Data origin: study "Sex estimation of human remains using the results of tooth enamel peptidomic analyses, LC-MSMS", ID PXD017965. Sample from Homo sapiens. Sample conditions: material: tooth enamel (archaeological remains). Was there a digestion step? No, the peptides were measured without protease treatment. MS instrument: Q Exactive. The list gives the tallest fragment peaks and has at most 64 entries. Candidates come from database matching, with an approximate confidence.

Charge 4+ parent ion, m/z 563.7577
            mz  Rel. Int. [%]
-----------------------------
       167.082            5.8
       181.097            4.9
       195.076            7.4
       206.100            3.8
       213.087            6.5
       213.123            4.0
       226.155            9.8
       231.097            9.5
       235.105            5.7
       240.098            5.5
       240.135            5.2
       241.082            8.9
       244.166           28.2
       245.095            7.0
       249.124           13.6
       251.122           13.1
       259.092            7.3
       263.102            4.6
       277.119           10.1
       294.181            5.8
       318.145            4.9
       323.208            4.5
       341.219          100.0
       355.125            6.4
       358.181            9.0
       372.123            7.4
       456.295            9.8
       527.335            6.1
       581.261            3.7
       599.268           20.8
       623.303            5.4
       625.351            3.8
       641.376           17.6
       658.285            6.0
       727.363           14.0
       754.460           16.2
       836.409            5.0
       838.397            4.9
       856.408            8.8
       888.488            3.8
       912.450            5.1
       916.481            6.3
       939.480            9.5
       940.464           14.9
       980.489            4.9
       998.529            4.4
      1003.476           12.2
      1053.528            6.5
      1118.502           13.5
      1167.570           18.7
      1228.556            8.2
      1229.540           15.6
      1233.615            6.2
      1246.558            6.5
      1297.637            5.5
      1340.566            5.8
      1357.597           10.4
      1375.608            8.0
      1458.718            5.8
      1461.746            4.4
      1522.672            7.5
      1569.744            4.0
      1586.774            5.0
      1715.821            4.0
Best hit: EEMFEQDFEKPKEEDPPK - 90%
Elemental formula: C99H146N22O36S | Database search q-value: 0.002 | Protein match: Enamelin (ENAM, Q9NRM1) | Residues: 217-234 | Observed mass: 2251.002 Da
Ions assigned: y2-H2O at 226.16, a2 at 231.10, b2-H2O at 241.08, y2 at 244.17, b2 at 259.09, y3-H2O at 323.21, y3 at 341.22, b3-H2O at 372.12, int. PKEED at 599.27, y8 at 939.48, y12 at 1458.72, y13-NH3 at 1569.74, y13 at 1586.77, y14 at 1715.82